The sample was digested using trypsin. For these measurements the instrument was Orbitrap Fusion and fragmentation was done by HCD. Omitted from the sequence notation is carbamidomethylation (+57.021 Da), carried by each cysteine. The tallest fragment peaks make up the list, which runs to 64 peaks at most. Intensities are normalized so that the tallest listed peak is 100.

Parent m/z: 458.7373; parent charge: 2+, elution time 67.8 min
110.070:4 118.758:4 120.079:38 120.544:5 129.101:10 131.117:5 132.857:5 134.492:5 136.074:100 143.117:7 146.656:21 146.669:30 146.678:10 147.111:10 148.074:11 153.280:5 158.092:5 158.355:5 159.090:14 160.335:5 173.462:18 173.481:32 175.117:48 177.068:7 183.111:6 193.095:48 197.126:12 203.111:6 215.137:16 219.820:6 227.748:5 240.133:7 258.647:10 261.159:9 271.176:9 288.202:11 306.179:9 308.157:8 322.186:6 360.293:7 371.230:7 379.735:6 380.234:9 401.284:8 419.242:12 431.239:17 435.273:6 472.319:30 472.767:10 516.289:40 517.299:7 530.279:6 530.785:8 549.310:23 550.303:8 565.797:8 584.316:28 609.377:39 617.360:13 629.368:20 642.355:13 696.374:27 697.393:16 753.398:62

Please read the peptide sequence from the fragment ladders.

Precursor at m/z 458.7373 and 2+, hence neutral mass 915.460 Da.

y ladder from the C-terminus, baseline water + proton = 19.018:
y1 175.117: +156.099 = R
y2 288.202: +113.085 = L/I
y3 435.273: +147.071 = F
y4 549.310: +114.037 = N
y5 696.374: +147.064 = F
y6 753.398: +57.024 = G
Last y ion to MH+: 163.07 = Y

The peptide comes out as YGFNFIR, calculated mass 915.460 Da. These steps cannot tell L from I.

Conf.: confident
Ions assigned: 175.117 is y_1; 288.202 is y_2; 435.273 is y_3; 549.310 is y_4; 696.374 is y_5; 753.398 is y_6; 158.092 is y_1-NH3; 271.176 is y_2-NH3; 193.095 is a_2; 120.079 is imm F; 136.074 is imm Y